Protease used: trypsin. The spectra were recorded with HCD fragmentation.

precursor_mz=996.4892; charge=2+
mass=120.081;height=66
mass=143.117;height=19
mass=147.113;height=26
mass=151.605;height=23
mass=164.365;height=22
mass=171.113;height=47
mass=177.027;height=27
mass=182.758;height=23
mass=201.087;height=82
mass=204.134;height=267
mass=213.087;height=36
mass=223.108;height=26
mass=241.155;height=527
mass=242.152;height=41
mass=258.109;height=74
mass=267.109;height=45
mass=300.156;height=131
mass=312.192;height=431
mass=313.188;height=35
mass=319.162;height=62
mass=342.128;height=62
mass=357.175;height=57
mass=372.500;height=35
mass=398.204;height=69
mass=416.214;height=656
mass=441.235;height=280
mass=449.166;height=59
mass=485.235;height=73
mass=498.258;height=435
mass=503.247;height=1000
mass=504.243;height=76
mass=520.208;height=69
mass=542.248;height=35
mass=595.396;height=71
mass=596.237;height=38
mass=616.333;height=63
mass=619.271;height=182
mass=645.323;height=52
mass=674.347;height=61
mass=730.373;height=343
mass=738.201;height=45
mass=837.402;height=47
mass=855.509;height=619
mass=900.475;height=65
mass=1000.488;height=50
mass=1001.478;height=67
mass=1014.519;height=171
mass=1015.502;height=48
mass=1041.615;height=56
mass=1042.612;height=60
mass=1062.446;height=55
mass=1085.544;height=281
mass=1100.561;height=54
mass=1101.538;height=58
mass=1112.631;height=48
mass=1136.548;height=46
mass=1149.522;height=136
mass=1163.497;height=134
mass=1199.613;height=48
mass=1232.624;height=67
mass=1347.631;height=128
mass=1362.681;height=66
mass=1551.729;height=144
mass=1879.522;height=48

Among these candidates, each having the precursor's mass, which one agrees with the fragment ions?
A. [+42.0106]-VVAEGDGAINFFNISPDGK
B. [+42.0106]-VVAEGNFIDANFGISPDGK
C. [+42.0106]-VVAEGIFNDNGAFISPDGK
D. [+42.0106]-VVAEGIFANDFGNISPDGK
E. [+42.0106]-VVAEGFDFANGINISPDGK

E, namely [+42.0106]-VVAEGFDFANGINISPDGK. Matched b and y ions per candidate: 12 for A, 11 for B, 12 for C, 12 for D and 19 for E.

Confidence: 0.99
Marked peaks:
120.08	imm F
143.12	int(VA-CO)
147.11	y1
171.11	int(VA)
201.09	int(AE)
204.13	y2
213.09	int(PD)
241.16	b2
258.11	int(AEG)
300.16	int(VAE)
312.19	b3
319.16	y3
357.18	int(VAEG)
398.20	y4-H2O
416.21	y4
441.24	b4
449.17	int(EGFD)
485.24	y5-H2O
498.26	b5
503.25	y5
616.33	y6
645.32	b6
730.37	y7
900.48	y9
1014.52	y10
1085.54	y11
1149.52	b11
1232.62	y12
1347.63	y13
1551.73	y15